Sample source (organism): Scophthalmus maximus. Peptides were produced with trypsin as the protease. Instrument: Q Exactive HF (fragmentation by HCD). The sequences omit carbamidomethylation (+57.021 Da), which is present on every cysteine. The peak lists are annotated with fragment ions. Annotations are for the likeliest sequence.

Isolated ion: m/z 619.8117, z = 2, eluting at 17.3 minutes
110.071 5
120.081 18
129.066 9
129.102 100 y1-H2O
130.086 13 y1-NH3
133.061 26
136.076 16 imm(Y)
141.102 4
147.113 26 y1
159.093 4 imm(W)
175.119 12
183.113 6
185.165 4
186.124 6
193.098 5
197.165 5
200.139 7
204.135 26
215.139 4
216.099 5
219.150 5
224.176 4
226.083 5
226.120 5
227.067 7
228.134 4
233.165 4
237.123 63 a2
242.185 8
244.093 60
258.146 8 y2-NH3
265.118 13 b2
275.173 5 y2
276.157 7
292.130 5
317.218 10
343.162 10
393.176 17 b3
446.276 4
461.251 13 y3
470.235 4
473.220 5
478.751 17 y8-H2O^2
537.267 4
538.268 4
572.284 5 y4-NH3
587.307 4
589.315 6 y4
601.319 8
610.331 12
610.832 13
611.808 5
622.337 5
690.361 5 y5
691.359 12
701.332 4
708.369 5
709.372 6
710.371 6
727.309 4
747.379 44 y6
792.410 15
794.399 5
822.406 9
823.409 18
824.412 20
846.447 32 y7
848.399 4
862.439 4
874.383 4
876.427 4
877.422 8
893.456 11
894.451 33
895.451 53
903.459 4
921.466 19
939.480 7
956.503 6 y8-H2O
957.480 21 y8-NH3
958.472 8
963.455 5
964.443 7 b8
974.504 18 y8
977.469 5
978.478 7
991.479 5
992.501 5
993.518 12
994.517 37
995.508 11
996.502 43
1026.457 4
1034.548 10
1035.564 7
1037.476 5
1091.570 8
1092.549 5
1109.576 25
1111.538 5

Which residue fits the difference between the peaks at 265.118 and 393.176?
Between the peaks lies a gap of 128.058, matching glutamine (Q), for which the residue mass is 128.059.

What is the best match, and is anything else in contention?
{"TYQVGTQWQK": "99%"}
Probable co-eluting peptide: KLGFTGSTEIGK/2 at m/z 619.34, with y2 204.135, b2 242.185, y3 317.218, b4 446.276, y7 691.359, y8 792.410, b9 921.466, y9 939.480, y10 996.502, b10 1034.548, b11 1091.570